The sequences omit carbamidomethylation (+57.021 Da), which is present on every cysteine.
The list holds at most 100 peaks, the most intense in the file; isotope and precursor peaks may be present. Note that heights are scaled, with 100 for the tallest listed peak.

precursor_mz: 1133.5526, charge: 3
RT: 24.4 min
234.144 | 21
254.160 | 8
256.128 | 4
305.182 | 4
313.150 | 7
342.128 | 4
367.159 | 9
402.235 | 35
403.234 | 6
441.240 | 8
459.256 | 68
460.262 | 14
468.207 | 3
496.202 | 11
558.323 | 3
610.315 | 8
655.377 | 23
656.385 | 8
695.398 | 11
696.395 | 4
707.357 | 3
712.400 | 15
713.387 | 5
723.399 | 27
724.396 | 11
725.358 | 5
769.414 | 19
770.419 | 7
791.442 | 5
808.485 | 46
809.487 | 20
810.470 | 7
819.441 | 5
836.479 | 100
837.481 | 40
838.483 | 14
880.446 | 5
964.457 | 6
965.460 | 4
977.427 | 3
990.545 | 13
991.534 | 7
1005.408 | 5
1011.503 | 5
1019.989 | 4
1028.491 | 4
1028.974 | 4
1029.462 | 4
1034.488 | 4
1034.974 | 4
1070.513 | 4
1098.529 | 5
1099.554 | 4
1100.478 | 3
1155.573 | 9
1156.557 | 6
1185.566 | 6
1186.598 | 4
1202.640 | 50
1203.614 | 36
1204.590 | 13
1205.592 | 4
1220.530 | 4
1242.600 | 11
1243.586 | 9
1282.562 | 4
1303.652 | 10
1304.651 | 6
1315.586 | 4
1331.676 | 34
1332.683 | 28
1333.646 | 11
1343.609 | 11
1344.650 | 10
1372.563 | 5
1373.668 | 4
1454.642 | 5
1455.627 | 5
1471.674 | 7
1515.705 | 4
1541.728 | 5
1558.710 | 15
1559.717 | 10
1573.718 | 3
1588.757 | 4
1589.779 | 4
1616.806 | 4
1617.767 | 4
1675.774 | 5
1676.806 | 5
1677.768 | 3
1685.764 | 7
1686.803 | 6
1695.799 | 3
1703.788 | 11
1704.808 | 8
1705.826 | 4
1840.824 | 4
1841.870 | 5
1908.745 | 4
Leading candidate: RPCPVIIPGPDEPSTSHSQTSGSNQGGPVGPASK
Match confidence: near certain, 99%
Not ruled out: n/a
Molecular formula: C142H228N44O51S; Monoisotopic mass: 3397.6321 Da; Error: +1.1 ppm; Observed mass: 3397.636 Da; Order taken from the database: R1-P2, C3-P4, P8-G9, P10-D11, P13-T15, H17-S18, N24-Q25, S33-K34
Interpreted peaks: 234.14 [y2+] | 305.18 [y3+] | 402.24 [y4+] | 459.26 [y5+] | 558.32 [y6+] | 655.38 [y7+] | 712.40 [y8+] | 769.41 [y9+] | 1011.50 [y11+] | 1098.53 [y12+] | 1155.57 [y13+] | 1242.60 [y14+] | 1695.80 [y18+] | 1034.49 [y22++] | 254.16 [b2+] | 256.13 [b4++] | 610.32 [b5+] | 723.40 [b6+] | 836.48 [b7+] | 990.55 [b9+] | 1202.64 [b11+] | 1331.68 [b12+] | 1616.81 [b15+] | 964.46 [b18++] | 1028.49 [b19++] | 441.24 [y5-H2O+] | 880.45 [y10-NH3+] | 1541.73 [y17-NH3+] | 1677.77 [y18-H2O+] | 977.43 [y21-NH3++] | 819.44 [b7-NH3+] | 1686.80 [b16-NH3+] | 1019.99 [b19-NH3++] | 1070.51 [b20-NH3++] | 1185.57 [b23-H2O++] | 1617.77 [b33-H2O++] | 695.40 [a6+] | 808.49 [a7+] | 313.15 [internal-GPAS] | 342.13 [internal-PDE] | 367.16 [internal-PGPD] | 496.20 [internal-PGPDE] | 460.26 [y5+ M+1] | 656.39 [y7+ M+1] | 724.40 [b6+ M+1] | 770.42 [y9+ M+1] | 809.49 [a7+ M+1] | 837.48 [b7+ M+1] | 838.48 [b7+ M+2] | 1332.68 [b12+ M+1]

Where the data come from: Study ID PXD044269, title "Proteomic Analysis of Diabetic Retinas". Source species: Mus musculus. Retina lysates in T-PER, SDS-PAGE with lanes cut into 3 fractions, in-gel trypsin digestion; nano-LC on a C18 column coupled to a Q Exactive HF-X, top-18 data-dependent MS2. The protein sample was treated with trypsin for digestion.